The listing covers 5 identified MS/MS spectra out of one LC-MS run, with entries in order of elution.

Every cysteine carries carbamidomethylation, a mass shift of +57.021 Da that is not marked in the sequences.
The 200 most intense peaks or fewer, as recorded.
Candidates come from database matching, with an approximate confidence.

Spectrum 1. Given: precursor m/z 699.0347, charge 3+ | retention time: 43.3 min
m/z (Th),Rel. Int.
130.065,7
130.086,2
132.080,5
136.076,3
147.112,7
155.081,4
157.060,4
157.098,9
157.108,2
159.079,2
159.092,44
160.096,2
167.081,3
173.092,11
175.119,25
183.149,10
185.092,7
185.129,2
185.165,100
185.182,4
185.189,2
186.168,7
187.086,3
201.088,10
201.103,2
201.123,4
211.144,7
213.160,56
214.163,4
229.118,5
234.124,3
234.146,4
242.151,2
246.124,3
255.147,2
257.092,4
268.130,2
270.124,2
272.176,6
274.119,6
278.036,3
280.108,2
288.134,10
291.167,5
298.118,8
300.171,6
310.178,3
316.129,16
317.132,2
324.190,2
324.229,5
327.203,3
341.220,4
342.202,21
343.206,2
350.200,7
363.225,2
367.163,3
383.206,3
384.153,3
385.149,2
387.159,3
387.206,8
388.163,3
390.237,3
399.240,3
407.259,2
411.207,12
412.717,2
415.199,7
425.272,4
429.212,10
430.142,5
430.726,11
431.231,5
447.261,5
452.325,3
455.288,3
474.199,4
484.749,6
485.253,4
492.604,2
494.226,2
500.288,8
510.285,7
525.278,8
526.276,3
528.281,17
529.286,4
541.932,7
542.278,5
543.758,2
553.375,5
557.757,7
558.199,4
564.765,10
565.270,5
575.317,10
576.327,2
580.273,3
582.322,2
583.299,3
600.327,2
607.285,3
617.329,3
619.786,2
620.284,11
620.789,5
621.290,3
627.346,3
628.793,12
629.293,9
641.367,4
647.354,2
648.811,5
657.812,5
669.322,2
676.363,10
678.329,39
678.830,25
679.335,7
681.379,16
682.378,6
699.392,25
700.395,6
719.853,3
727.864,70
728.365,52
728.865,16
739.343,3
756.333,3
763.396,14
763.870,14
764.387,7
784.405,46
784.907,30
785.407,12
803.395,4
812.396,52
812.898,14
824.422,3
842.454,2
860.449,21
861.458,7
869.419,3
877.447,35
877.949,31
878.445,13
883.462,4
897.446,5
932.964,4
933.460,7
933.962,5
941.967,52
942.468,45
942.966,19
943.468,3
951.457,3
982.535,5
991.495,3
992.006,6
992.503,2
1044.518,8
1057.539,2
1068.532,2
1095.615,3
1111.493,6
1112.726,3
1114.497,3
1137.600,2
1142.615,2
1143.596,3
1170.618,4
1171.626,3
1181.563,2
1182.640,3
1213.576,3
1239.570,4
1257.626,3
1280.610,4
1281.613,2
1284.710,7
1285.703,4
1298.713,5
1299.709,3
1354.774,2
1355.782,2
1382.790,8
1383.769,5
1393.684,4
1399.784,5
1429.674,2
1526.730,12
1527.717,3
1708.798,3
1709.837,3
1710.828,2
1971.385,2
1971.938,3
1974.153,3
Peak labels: 155.081 is internal GP; 157.098 is internal VG; 157.108 is y1-H2O+; 159.092 is W immonium; 160.096 is W immonium iso1; 175.119 is y1+; 185.165 is a2+; 186.168 is a2+ iso1; 201.123 is internal VE-CO; 213.160 is b2+; 214.163 is b2+ iso1; 229.118 is internal VE; 272.176 is internal WI-CO; 288.134 is internal EW-CO; 298.118 is internal EW-H2O; 300.171 is internal WI; 316.129 is internal EW; 317.132 is internal EW iso1; 324.190 is b3-H2O+; 327.203 is internal VVQ; 342.202 is b3+; 343.206 is b3+ iso1; 350.200 is y6++; 388.163 is internal VQC; 399.240 is internal WIV; 415.199 is internal VEW; 429.212 is internal EWI; 430.142 is internal CGPD; 484.749 is y9++; 485.253 is y9++ iso1; 500.288 is a4+; 525.278 is internal PDVGR; 528.281 is b4+; 529.286 is b4+ iso1; 564.765 is y10++; 565.270 is y10++ iso1; 583.299 is y5-NH3+; 600.327 is y5+; 619.786 is y11-H2O++; 620.284 is y11-NH3++; 620.789 is y11-NH3++ iso1; 621.290 is y11-NH3++ iso2; 628.793 is y11++; 629.293 is y11++ iso1; 641.367 is b5+; 669.322 is y12-H2O++; 678.329 is y12++; 678.830 is y12++ iso1; 679.335 is y12++ iso2; 681.379 is y6-H2O+; 682.378 is y6-H2O+ iso1; 727.864 is y13++; 728.365 is y13++ iso1; 728.865 is y13++ iso2; 784.405 is y14++; 784.907 is y14++ iso1; 785.407 is y14++ iso2; 877.447 is y15++; 877.949 is y15++ iso1; 878.445 is y15++ iso2; 932.964 is y16-H2O++; 933.460 is y16-NH3++; 933.962 is y16-NH3++ iso1; 941.967 is y16++; 942.468 is y16++ iso1; 942.966 is y16++ iso2; 943.468 is y16++ iso3; 951.457 is y9-NH3+; 991.495 is y17++; 992.006 is y17++ iso1; 992.503 is y17++ iso2; 1111.493 is y10-NH3+
Suggested sequence: LVEWIVVQCGPDVGRPDR, 99%
Cleavages seen: 12 of 17
Probable co-eluting peptide: AEWSPPGDNVFSYHVTYK (3+, m/z 699.67): 147.112 is y1+; 201.088 is b2+; 310.178 is y2+; 474.199 is b4+; 647.354 is y5+; 897.446 is y7+; 1044.518 is y8+; 1257.626 is y10+; 1429.674 is y12+; 1526.730 is y13+

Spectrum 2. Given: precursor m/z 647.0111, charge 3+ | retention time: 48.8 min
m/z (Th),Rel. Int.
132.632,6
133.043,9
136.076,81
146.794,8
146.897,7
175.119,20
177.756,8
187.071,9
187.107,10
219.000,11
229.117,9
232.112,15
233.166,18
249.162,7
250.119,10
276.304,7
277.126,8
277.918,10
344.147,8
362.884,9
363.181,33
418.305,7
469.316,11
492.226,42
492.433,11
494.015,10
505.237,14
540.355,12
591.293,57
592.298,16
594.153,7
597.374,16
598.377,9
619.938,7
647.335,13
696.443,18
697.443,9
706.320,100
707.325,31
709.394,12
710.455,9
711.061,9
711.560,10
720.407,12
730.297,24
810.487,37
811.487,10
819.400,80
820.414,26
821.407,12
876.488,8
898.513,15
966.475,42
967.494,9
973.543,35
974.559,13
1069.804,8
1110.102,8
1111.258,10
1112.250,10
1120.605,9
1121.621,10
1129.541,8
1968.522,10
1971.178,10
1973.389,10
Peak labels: 136.076 is Y immonium; 175.119 is y1+; 229.117 is internal LD; 344.147 is internal DVE; 363.181 is y3+; 469.316 is b4+; 492.226 is y4+; 540.355 is b5+; 591.293 is y5+; 592.298 is y5+ iso1; 597.374 is b6+; 598.377 is b6+ iso1; 696.443 is b7+; 697.443 is b7+ iso1; 706.320 is y6+; 707.325 is y6+ iso1; 810.487 is b8+; 811.487 is b8+ iso1; 819.400 is y7+; 966.475 is y8+; 973.543 is b9+; 1120.605 is b10+; 1129.541 is y9+
Suggested sequence: KQLVAGVNYFLDVEMGR, 99%
Cleavages seen: 12 of 16

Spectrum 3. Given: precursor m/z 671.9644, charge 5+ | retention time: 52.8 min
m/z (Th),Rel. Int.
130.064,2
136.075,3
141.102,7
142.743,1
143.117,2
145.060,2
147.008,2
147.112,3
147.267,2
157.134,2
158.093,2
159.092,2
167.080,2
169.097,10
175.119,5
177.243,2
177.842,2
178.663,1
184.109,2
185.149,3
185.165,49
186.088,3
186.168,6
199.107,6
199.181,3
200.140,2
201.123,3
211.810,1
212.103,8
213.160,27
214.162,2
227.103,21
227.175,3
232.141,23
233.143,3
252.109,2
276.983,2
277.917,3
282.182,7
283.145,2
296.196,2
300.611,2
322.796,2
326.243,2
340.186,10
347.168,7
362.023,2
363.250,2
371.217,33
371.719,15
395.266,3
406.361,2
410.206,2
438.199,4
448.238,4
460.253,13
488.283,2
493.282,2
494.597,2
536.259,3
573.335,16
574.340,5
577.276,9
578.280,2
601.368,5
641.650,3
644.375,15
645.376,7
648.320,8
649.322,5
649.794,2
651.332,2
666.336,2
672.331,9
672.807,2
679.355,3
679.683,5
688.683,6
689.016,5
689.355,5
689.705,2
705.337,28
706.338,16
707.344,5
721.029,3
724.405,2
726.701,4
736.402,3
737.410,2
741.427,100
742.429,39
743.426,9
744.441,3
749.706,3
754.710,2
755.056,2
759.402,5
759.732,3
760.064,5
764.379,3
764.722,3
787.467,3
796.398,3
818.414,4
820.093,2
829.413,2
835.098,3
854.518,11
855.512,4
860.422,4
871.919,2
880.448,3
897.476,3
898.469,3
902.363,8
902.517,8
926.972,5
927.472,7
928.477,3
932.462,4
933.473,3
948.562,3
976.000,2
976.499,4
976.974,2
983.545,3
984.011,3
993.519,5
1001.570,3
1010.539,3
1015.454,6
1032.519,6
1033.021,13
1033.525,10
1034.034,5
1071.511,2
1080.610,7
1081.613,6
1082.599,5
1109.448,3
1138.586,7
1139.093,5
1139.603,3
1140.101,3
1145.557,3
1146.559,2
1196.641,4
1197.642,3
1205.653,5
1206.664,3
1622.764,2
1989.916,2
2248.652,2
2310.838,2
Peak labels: 141.102 is internal AP-CO; 158.093 is y1-NH3+; 159.092 is W immonium; 169.097 is internal AP; 175.119 is y1+; 184.109 is internal PN-CO; 185.165 is a2+; 186.168 is a2+ iso1; 199.107 is internal PE-CO; 199.181 is internal LL-CO; 201.123 is internal LS; 212.103 is internal PN; 213.160 is b2+; 214.162 is b2+ iso1; 227.103 is internal PE; 227.175 is internal LL; 232.141 is y2+; 233.143 is y2+ iso1; 252.109 is internal HN; 282.182 is internal IPA; 326.243 is b3+; 340.186 is internal PEI; 347.168 is y3+; 371.217 is y7++; 371.719 is y7++ iso1; 395.266 is b4-H2O+; 438.199 is internal PNPE; 460.253 is y4+; 573.335 is y5+; 574.340 is y5+ iso1; 644.375 is y6+; 645.376 is y6+ iso1; 724.405 is y7-NH3+; 741.427 is y7+; 742.429 is y7+ iso1; 743.426 is y7+ iso2; 759.402 is b20+++; 759.732 is b20+++ iso1; 760.064 is b20+++ iso2; 854.518 is y8+; 898.469 is b16-H2O++; 948.562 is b9+; 983.545 is y9+; 1080.610 is y10+; 1081.613 is y10+ iso1; 1138.586 is b20++; 1139.093 is b20++ iso1; 1139.603 is b20++ iso2; 1140.101 is b20++ iso3; 1205.653 is b11+; 1206.664 is b11+ iso1
Suggested sequence: VLLSLEHGVWAPNLHFHNPNPEIPALLDGR, 90%
Cleavages seen: 14 of 29

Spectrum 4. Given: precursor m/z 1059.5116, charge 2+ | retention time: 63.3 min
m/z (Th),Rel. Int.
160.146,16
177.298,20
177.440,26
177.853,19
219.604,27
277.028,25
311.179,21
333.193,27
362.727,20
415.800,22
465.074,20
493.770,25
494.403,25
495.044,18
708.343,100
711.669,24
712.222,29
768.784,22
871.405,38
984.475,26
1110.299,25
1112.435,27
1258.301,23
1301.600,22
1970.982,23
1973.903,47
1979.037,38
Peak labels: 333.193 is y2+; 708.343 is y5+; 871.405 is y6+; 984.475 is y7+; 1301.600 is y10+
Suggested sequence: SVSSVDELMSVLYPDYWK, 90%
Cleavages seen: 5 of 17

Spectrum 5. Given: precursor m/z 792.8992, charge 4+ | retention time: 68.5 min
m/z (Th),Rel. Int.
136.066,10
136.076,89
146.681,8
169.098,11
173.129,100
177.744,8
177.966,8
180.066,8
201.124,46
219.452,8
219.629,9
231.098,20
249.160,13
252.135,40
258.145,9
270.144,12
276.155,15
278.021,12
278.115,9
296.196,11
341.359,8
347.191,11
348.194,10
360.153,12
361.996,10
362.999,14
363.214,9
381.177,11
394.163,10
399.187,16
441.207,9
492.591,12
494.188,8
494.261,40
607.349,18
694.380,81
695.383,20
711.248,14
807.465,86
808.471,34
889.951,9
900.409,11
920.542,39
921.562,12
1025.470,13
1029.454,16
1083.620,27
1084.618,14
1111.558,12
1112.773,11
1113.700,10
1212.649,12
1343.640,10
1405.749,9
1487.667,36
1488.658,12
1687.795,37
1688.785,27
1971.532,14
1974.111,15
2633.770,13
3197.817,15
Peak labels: 136.076 is Y immonium; 169.098 is internal PA; 173.129 is a2+; 201.124 is b2+; 231.098 is internal TE; 258.145 is y2-H2O+; 270.144 is b3-H2O+; 276.155 is y2+; 347.191 is y3+; 348.194 is internal SIF; 360.153 is internal SGNT; 394.163 is internal TEY; 399.187 is internal EPAT; 441.207 is b5-H2O+; 494.261 is y4+; 607.349 is y5+; 694.380 is y6+; 695.383 is y6+ iso1; 807.465 is y7+; 808.471 is y7+ iso1; 920.542 is y8+; 1083.620 is y9+; 1084.618 is y9+ iso1; 1212.649 is y10+; 1687.795 is b15+; 1688.785 is b15+ iso1
Suggested sequence: TVSGNTVEYELHDLEPATEYILSIFAEK, 90%
Cleavages seen: 11 of 27

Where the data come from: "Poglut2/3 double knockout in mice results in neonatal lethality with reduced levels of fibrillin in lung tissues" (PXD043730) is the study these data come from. Taxon: Mus musculus. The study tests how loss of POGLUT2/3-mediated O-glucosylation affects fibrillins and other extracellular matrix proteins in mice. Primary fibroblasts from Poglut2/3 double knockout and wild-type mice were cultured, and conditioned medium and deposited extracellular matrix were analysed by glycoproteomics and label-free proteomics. Protease for the digest: trypsin. Spectra were acquired by HCD fragmentation; the instrument was Q Exactive.